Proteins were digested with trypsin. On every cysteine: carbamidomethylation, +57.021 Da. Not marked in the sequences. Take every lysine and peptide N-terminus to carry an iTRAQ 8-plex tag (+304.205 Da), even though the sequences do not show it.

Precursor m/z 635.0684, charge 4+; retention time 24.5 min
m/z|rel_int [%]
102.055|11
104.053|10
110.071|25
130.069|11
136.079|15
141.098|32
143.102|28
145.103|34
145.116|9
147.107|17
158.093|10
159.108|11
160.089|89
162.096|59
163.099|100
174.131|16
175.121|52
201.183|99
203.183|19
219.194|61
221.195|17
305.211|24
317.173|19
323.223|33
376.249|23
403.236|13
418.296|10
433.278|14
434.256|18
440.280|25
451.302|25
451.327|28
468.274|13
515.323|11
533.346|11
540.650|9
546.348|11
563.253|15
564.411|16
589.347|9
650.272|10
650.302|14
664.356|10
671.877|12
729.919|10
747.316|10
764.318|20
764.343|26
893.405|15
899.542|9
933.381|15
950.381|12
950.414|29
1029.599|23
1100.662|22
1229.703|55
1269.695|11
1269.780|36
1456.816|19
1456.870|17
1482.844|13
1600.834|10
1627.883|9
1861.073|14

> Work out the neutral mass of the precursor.
Subtract 1.00728 from the m/z and multiply the result by 4: 2536.244 Da.

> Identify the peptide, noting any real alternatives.
YKEAELNMGENSCIDR, probability 99%

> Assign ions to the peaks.
175.12 → y1
403.24 → y3
563.25 → y4
650.30 → y5
764.34 → y6
950.41 → y8
468.27 → b1
1029.60 → b3
515.32 → b3++
1100.66 → b4
1229.70 → b5
1456.82 → b7
158.09 → y1-NH3
747.32 → y6-NH3
933.38 → y8-NH3
1627.88 → b9-NH3
440.28 → a1
102.06 → E immonium
104.05 → M immonium
136.08 → Y immonium

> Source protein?
Mitochondrial import inner membrane translocase subunit (Os03g0825400, A0A0P0W4Z7), residues 46 to 61 (other genes whose proteins hold it: 1).

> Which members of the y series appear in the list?
y1, y3, y4, y5, y6 and y8.